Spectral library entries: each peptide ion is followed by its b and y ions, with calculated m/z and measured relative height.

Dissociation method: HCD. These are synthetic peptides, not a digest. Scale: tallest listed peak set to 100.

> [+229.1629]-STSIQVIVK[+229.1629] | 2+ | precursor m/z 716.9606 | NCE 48
peak_mz:317.202, i:49, assignment:b1
peak_mz:376.276, i:63, assignment:y1
peak_mz:418.250, i:46, assignment:b2
peak_mz:475.344, i:33, assignment:y2
peak_mz:505.282, i:100, assignment:b3
peak_mz:588.428, i:18, assignment:y3
peak_mz:618.366, i:51, assignment:b4
peak_mz:687.497, i:7, assignment:y4
peak_mz:746.425, i:84, assignment:b5
peak_mz:815.555, i:2, assignment:y5
peak_mz:845.493, i:18, assignment:b6
peak_mz:958.577, i:4, assignment:b7

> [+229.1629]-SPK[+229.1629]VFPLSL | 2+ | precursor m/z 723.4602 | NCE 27
peak_mz:219.134, i:3, assignment:y2
peak_mz:317.202, i:20, assignment:b1
peak_mz:429.271, i:30, assignment:y4
peak_mz:435.794, i:10, assignment:b4++
peak_mz:509.328, i:75, assignment:b5++
peak_mz:557.855, i:7, assignment:b6++
peak_mz:565.363, i:4, assignment:y8++
peak_mz:576.339, i:8, assignment:y5
peak_mz:614.397, i:100, assignment:b7++
peak_mz:657.913, i:79, assignment:b8++
peak_mz:870.581, i:9, assignment:b4
peak_mz:1017.650, i:30, assignment:b5
peak_mz:1129.718, i:16, assignment:y8

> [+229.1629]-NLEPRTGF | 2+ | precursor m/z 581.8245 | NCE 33
peak_mz:166.086, i:4, assignment:y1
peak_mz:223.108, i:6, assignment:y2
peak_mz:324.155, i:4, assignment:y3
peak_mz:344.213, i:10, assignment:b1
peak_mz:420.250, i:13, assignment:b5++
peak_mz:457.297, i:10, assignment:b2
peak_mz:470.774, i:2, assignment:b6++
peak_mz:499.285, i:4, assignment:b7++
peak_mz:577.309, i:96, assignment:y5
peak_mz:586.340, i:100, assignment:b3
peak_mz:706.352, i:2, assignment:y6
peak_mz:819.436, i:4, assignment:y7

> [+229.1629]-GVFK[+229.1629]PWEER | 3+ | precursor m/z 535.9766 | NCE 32
peak_mz:175.119, i:37, assignment:y1
peak_mz:287.192, i:1, assignment:b1
peak_mz:304.162, i:63, assignment:y2
peak_mz:386.260, i:5, assignment:b2
peak_mz:445.797, i:44, assignment:b4++
peak_mz:494.323, i:2, assignment:b5++
peak_mz:533.328, i:4, assignment:b3
peak_mz:537.301, i:4, assignment:y6++
peak_mz:587.363, i:19, assignment:b6++
peak_mz:610.835, i:5, assignment:y7++
peak_mz:651.884, i:100, assignment:b7++
peak_mz:660.369, i:3, assignment:y8++
peak_mz:716.405, i:41, assignment:b8++
peak_mz:890.586, i:2, assignment:b4
peak_mz:1073.594, i:1, assignment:y6

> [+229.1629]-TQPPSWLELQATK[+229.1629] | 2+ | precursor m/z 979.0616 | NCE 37
peak_mz:331.218, i:54, assignment:b1
peak_mz:376.276, i:29, assignment:y1
peak_mz:459.276, i:100, assignment:b2
peak_mz:477.323, i:28, assignment:y2
peak_mz:548.361, i:33, assignment:y3
peak_mz:556.329, i:9, assignment:b3
peak_mz:676.419, i:29, assignment:y4
peak_mz:701.401, i:2, assignment:y10++
peak_mz:740.414, i:10, assignment:b5
peak_mz:749.927, i:45, assignment:y11++
peak_mz:789.503, i:29, assignment:y5
peak_mz:918.546, i:24, assignment:y6
peak_mz:926.493, i:11, assignment:b6
peak_mz:1031.630, i:18, assignment:y7
peak_mz:1039.577, i:10, assignment:b7
peak_mz:1168.620, i:15, assignment:b8
peak_mz:1217.709, i:8, assignment:y8
peak_mz:1281.704, i:7, assignment:b9
peak_mz:1304.741, i:9, assignment:y9
peak_mz:1401.794, i:19, assignment:y10
peak_mz:1409.763, i:7, assignment:b10
peak_mz:1480.800, i:7, assignment:b11
peak_mz:1498.847, i:43, assignment:y11
peak_mz:1581.847, i:2, assignment:b12
peak_mz:1626.905, i:2, assignment:y12

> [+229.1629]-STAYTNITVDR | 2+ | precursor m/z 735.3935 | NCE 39
peak_mz:175.119, i:100, assignment:y1
peak_mz:290.146, i:7, assignment:y2
peak_mz:317.202, i:21, assignment:b1
peak_mz:389.214, i:5, assignment:y3
peak_mz:418.250, i:16, assignment:b2
peak_mz:489.287, i:27, assignment:b3
peak_mz:490.262, i:7, assignment:y4
peak_mz:603.346, i:4, assignment:y5
peak_mz:652.350, i:23, assignment:b4
peak_mz:717.389, i:6, assignment:y6
peak_mz:753.398, i:15, assignment:b5
peak_mz:818.437, i:6, assignment:y7
peak_mz:867.441, i:29, assignment:b6
peak_mz:980.525, i:7, assignment:b7
peak_mz:981.500, i:8, assignment:y8
peak_mz:1052.537, i:7, assignment:y9
peak_mz:1081.573, i:4, assignment:b8
peak_mz:1153.585, i:7, assignment:y10
peak_mz:1295.668, i:9, assignment:b10

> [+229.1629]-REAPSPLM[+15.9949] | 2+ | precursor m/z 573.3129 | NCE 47
peak_mz:166.053, i:95, assignment:y1
peak_mz:279.137, i:30, assignment:y2
peak_mz:342.206, i:49, assignment:b4++
peak_mz:376.190, i:14, assignment:y3
peak_mz:385.722, i:100, assignment:b5++
peak_mz:386.271, i:43, assignment:b1
peak_mz:434.248, i:70, assignment:b6++
peak_mz:490.790, i:14, assignment:b7++
peak_mz:515.314, i:35, assignment:b2
peak_mz:586.351, i:61, assignment:b3
peak_mz:683.404, i:14, assignment:b4
peak_mz:770.436, i:71, assignment:b5

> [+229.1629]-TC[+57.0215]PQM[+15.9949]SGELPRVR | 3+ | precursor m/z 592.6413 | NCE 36
peak_mz:175.119, i:31, assignment:y1
peak_mz:264.174, i:10, assignment:y4++
peak_mz:274.187, i:4, assignment:y2
peak_mz:320.716, i:33, assignment:y5++
peak_mz:331.218, i:12, assignment:b1
peak_mz:385.238, i:1, assignment:y6++
peak_mz:413.748, i:15, assignment:y7++
peak_mz:457.264, i:15, assignment:y8++
peak_mz:491.249, i:100, assignment:b2
peak_mz:527.341, i:21, assignment:y4
peak_mz:530.782, i:3, assignment:y9++
peak_mz:588.301, i:4, assignment:b3
peak_mz:640.425, i:9, assignment:y5
peak_mz:643.338, i:4, assignment:y11++
peak_mz:716.360, i:42, assignment:b4
peak_mz:723.353, i:4, assignment:y12++
peak_mz:751.868, i:6, assignment:b11++
peak_mz:801.402, i:5, assignment:b12++
peak_mz:826.489, i:13, assignment:y7
peak_mz:863.395, i:3, assignment:b5
peak_mz:913.521, i:17, assignment:y8
peak_mz:1060.557, i:2, assignment:y9
peak_mz:1136.491, i:5, assignment:b8

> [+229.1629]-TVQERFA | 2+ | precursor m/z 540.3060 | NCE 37
peak_mz:237.123, i:43, assignment:y2
peak_mz:331.218, i:48, assignment:b1
peak_mz:393.224, i:43, assignment:y3
peak_mz:422.248, i:100, assignment:b5++
peak_mz:430.286, i:73, assignment:b2
peak_mz:495.782, i:12, assignment:b6++
peak_mz:522.267, i:8, assignment:y4
peak_mz:558.345, i:77, assignment:b3
peak_mz:650.326, i:20, assignment:y5
peak_mz:687.387, i:65, assignment:b4
peak_mz:749.394, i:27, assignment:y6

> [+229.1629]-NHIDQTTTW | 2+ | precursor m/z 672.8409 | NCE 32
peak_mz:205.097, i:36, assignment:y1
peak_mz:306.145, i:47, assignment:y2
peak_mz:344.213, i:13, assignment:b1
peak_mz:355.195, i:51, assignment:b4++
peak_mz:419.224, i:92, assignment:b5++
peak_mz:469.748, i:38, assignment:b6++
peak_mz:481.272, i:69, assignment:b2
peak_mz:520.272, i:7, assignment:b7++
peak_mz:594.356, i:57, assignment:b3
peak_mz:709.383, i:100, assignment:b4
peak_mz:837.442, i:49, assignment:b5
peak_mz:938.489, i:28, assignment:b6
peak_mz:1039.537, i:13, assignment:b7
peak_mz:1140.585, i:4, assignment:b8

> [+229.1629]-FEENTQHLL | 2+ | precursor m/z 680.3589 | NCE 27
peak_mz:245.186, i:2, assignment:y2
peak_mz:377.239, i:1, assignment:b1
peak_mz:382.245, i:13, assignment:y3
peak_mz:506.281, i:1, assignment:b2
peak_mz:558.270, i:100, assignment:b7++
peak_mz:614.812, i:64, assignment:b8++
peak_mz:635.324, i:2, assignment:b3
peak_mz:749.367, i:3, assignment:b4
peak_mz:850.414, i:4, assignment:b5
peak_mz:978.473, i:26, assignment:b6
peak_mz:1115.532, i:2, assignment:b7

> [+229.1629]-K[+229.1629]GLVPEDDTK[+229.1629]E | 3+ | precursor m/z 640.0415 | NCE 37
peak_mz:294.218, i:4, assignment:b1++
peak_mz:322.728, i:21, assignment:b2++
peak_mz:379.270, i:100, assignment:b3++
peak_mz:428.805, i:49, assignment:b4++
peak_mz:477.331, i:2, assignment:b5++
peak_mz:505.318, i:10, assignment:y2
peak_mz:531.761, i:7, assignment:y7++
peak_mz:541.852, i:3, assignment:b6++
peak_mz:587.428, i:6, assignment:b1
peak_mz:599.366, i:6, assignment:b7++
peak_mz:606.366, i:24, assignment:y3
peak_mz:644.450, i:7, assignment:b2
peak_mz:656.879, i:5, assignment:b8++
peak_mz:707.403, i:1, assignment:b9++
peak_mz:721.393, i:12, assignment:y4
peak_mz:757.534, i:19, assignment:b3
peak_mz:836.420, i:12, assignment:y5
peak_mz:856.602, i:12, assignment:b4
peak_mz:965.462, i:6, assignment:y6
peak_mz:1062.515, i:25, assignment:y7
peak_mz:1161.584, i:2, assignment:y8

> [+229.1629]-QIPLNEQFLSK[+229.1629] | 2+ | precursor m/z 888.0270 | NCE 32
peak_mz:358.229, i:88, assignment:b1
peak_mz:376.276, i:16, assignment:y1
peak_mz:463.308, i:23, assignment:y2
peak_mz:471.313, i:100, assignment:b2
peak_mz:576.392, i:14, assignment:y3
peak_mz:652.874, i:7, assignment:y9++
peak_mz:681.450, i:7, assignment:b4
peak_mz:709.416, i:7, assignment:y10++
peak_mz:723.460, i:14, assignment:y4
peak_mz:795.493, i:7, assignment:b5
peak_mz:851.519, i:14, assignment:y5
peak_mz:924.535, i:7, assignment:b6
peak_mz:980.561, i:9, assignment:y6
peak_mz:1052.594, i:7, assignment:b7
peak_mz:1094.604, i:12, assignment:y7
peak_mz:1199.662, i:7, assignment:b8
peak_mz:1207.688, i:5, assignment:y8
peak_mz:1304.741, i:100, assignment:y9
peak_mz:1312.746, i:7, assignment:b9
peak_mz:1399.778, i:2, assignment:b10
peak_mz:1417.825, i:14, assignment:y10

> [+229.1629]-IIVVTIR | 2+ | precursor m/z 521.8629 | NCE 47
peak_mz:175.119, i:100, assignment:y1
peak_mz:288.203, i:15, assignment:y2
peak_mz:343.254, i:68, assignment:b1
peak_mz:389.251, i:9, assignment:y3
peak_mz:456.338, i:79, assignment:b2
peak_mz:488.319, i:8, assignment:y4
peak_mz:555.407, i:77, assignment:b3
peak_mz:587.388, i:10, assignment:y5
peak_mz:654.475, i:26, assignment:b4
peak_mz:700.472, i:14, assignment:y6
peak_mz:755.523, i:5, assignment:b5